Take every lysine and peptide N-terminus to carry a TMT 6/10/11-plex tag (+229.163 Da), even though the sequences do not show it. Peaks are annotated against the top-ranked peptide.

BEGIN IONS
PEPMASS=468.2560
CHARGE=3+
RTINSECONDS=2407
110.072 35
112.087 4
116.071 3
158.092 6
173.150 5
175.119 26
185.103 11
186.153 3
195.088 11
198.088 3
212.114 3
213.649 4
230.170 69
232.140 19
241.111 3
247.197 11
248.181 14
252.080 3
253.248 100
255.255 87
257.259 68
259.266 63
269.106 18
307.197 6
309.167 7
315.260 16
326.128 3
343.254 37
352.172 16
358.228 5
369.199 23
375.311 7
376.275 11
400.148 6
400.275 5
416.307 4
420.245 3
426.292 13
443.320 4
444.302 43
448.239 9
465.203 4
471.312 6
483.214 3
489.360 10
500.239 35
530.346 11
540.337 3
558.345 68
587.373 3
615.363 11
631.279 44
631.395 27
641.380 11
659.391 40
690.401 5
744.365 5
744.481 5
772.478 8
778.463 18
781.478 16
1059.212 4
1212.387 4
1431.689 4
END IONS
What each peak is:
- y1, 175.119
- y2, 232.140
- y3, 369.199
- y3^2, 185.103
- y4, 500.239
- y5, 631.279
- y6, 744.365
- b1, 343.254
- b2, 444.302
- b3, 558.345
- b4, 659.391
- b5, 772.478
- y1-NH3, 158.092
- y3-NH3, 352.172
- y4-NH3, 483.214
- b2-H2O, 426.292
- b3-H2O, 540.337
- b4-H2O, 641.380
- a1, 315.260
- a2, 416.307
- a3, 530.346
- a4, 631.395
- a5, 744.481
- int. HG, 195.088
- int. MH-CO, 241.111
- int. MH, 269.106
- int. MHG, 326.128
- int. MMH, 400.148
- imm. H, 110.072
- imm. R-NH3, 112.087
- intact tag, 230.170
ID: LTNTLMMHGR
Confidence: very strong, 99%
Chemical formula: C56[13C]4H104N17[15N]O16S2 | Theoretical neutral mass: 1401.7424 Da | Precursor mass error: +2.7 ppm | Share of listed intensity explained: 55% | Backbone bonds with an ion: 9 of 9 | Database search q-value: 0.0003 | From protein: Ribosomal protein S5 (KIW84_054908, A0A9D4WUB2) | Taxon: Pisum sativum | Measured neutral mass: 1401.746 Da | Order not shown by the fragments: none

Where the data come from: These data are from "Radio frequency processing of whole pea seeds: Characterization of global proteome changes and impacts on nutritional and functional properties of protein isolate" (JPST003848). Species: Lathyrus oleraceus subsp. oleraceus. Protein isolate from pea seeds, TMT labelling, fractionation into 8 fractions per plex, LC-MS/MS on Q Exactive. Digested with trypsin. Recorded on Q Exactive.